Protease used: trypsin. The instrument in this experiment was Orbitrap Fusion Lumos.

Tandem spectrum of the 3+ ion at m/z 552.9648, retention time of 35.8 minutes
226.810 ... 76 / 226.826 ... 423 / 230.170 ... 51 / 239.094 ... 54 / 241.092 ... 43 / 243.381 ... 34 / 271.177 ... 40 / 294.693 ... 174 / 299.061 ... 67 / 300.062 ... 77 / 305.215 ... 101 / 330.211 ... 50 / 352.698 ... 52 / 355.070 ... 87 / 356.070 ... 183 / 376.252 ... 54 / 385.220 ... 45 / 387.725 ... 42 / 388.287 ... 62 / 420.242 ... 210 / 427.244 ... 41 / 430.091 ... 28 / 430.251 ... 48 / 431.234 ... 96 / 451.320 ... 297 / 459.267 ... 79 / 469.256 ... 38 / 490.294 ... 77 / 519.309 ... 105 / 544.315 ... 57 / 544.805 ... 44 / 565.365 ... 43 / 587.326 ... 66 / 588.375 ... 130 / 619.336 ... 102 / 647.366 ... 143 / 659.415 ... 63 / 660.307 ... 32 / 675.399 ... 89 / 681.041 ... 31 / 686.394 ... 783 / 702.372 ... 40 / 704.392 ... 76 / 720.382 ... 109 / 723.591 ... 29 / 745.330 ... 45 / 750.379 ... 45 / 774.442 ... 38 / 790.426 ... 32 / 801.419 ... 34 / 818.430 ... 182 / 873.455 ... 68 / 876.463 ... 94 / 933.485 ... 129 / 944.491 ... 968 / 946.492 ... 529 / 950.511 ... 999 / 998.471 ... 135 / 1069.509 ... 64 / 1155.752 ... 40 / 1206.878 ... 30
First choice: [TMTpro]-ANETYN[Deamidated]AHK[TMTpro]
Conf.: 99%
Modifications: a TMTpro tag on the N-terminus, deamidation on N6 and a TMTpro tag on K9
Elemental formula: C60[13C]14H115N15[15N]4O23
Intensity explained: 19%
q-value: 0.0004
Precursor neutral mass: 1655.873 Da
Residues whose order the peaks leave open: none
Peak labels: 451.320 y1 | 294.693 y2 2+ | 998.471 b6 | 588.375 y2 | 720.382 b4 | 619.336 b3 | 305.215 cleaved tag | 490.294 b2 | 1069.509 b7 | 659.415 y3 | 376.252 b1 | 330.211 y3 2+ | 387.725 y4 2+ | 702.372 b4-H2O | 774.442 y4 | 469.256 y5 2+